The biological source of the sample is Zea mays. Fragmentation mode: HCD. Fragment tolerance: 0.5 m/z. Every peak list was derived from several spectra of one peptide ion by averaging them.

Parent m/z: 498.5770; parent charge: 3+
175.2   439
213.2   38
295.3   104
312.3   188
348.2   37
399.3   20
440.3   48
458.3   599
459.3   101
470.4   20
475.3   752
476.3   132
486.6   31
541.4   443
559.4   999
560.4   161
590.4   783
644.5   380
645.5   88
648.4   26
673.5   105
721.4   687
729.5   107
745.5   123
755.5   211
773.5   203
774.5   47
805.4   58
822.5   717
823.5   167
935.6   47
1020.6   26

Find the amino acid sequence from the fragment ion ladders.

A precursor at m/z 498.5770 with charge 3+ means a neutral mass of 1492.709 Da.

Beginning at water plus a proton (19.018), read the y ions from the C-terminus:
y1 175.2: +156.2 = R
y2 312.3: +137.1 = H
y3 475.3: +163.0 = Y
y4 590.4: +115.1 = D
y5 721.4: +131.0 = M
y6 822.5: +101.1 = T
y7 935.6: +113.1 = L/I
From the last y ion to the whole peptide (MH+): 558.1 = residues not identified by this step

Stepping through the b ions from the N-terminus, beginning from a proton (1.007):
b(n) 458.3: +457.3 = residues not identified by this step
b(n) 559.4: +101.1 = T
b(n) 773.5: +214.1 = possibly D + V, or L/I + T (order not shown)

That gives <457.3>TLTMDYHR; these steps do not settle the rest. L = Leu or Ile.

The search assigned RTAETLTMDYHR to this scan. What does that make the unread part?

457.3 Da is RTAE, whose residues add up to 457.228.
Calculated mass 1492.709 Da; observed 1492.709 Da.

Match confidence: 0.99
Fragment assignments: y1 (175.2) | y2 (312.3) | y3 (475.3) | y4 (590.4) | y5 (721.4) | y6 (822.5) | y7 (935.6) | b4 (458.3) | b5 (559.4) | b7 (773.5) | y6-NH3 (805.4) | b4-H2O (440.3) | b5-H2O (541.4) | b7-H2O (755.5) | a7 (745.5) | b4 isotope (459.3) | y3 isotope (476.3) | b5 isotope (560.4) | b7 isotope (774.5) | y6 isotope (823.5)